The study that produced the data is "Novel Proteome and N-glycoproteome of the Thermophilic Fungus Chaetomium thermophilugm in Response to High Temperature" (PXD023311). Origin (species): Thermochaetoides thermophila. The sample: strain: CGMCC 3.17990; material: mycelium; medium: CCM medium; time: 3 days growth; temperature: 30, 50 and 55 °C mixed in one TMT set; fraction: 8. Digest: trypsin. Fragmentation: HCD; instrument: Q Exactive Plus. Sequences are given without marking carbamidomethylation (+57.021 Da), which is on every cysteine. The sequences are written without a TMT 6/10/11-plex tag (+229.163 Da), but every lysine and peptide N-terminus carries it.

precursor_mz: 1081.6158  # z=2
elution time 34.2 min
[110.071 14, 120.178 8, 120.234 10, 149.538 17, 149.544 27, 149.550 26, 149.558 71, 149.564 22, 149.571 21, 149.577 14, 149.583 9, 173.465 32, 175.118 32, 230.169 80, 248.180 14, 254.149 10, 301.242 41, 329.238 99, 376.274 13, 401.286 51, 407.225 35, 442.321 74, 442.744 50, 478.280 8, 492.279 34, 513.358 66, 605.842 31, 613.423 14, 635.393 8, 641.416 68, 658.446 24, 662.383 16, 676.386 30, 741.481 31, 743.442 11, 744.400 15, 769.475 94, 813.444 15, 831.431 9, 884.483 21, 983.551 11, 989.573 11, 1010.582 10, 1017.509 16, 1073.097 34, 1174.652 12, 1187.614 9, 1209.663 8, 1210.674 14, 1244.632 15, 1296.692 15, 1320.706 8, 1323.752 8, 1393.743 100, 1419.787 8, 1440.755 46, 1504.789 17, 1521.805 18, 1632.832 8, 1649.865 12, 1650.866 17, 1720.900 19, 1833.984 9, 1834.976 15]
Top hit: VLAQQPSGYFVLNDILR
P(correct): 90%
Matched intensity: 56% | Cleavages seen: 13 of 16 | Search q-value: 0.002 | Organism: Chaetomium thermophilum | Termini: one end was not made by the enzyme
Assignments:
[110.071 14 = ?, 120.178 8 = ?, 120.234 10 = ?, 149.538 17 = ?, 149.544 27 = ?, 149.550 26 = ?, 149.558 71 = ?, 149.564 22 = ?, 149.571 21 = ?, 149.577 14 = ?, 149.583 9 = ?, 173.465 32 = ?, 175.118 32 = y1+, 230.169 80 = whole tag, 248.180 14 = ?, 254.149 10 = ?, 301.242 41 = a1+, 329.238 99 = b1+, 376.274 13 = ?, 401.286 51 = y3+, 407.225 35 = ?, 442.321 74 = b2+, 442.744 50 = ?, 478.280 8 = ?, 492.279 34 = ?, 513.358 66 = b3+, 605.842 31 = ?, 613.423 14 = a4+, 635.393 8 = ?, 641.416 68 = b4+, 658.446 24 = ?, 662.383 16 = ?, 676.386 30 = ?, 741.481 31 = a5+, 743.442 11 = y6+, 744.400 15 = ?, 769.475 94 = b5+, 813.444 15 = ?, 831.431 9 = ?, 884.483 21 = ?, 983.551 11 = ?, 989.573 11 = y8+, 1010.582 10 = b8+, 1017.509 16 = ?, 1073.097 34 = prec-NH3++, 1174.652 12 = ?, 1187.614 9 = ?, 1209.663 8 = y10+, 1210.674 14 = ?, 1244.632 15 = ?, 1296.692 15 = y11+, 1320.706 8 = b10+, 1323.752 8 = ?, 1393.743 100 = y12+, 1419.787 8 = b11+, 1440.755 46 = ?, 1504.789 17 = ?, 1521.805 18 = y13+, 1632.832 8 = y14-NH3+, 1649.865 12 = y14+, 1650.866 17 = y14+ 13C, 1720.900 19 = y15+, 1833.984 9 = y16+, 1834.976 15 = y16+ 13C]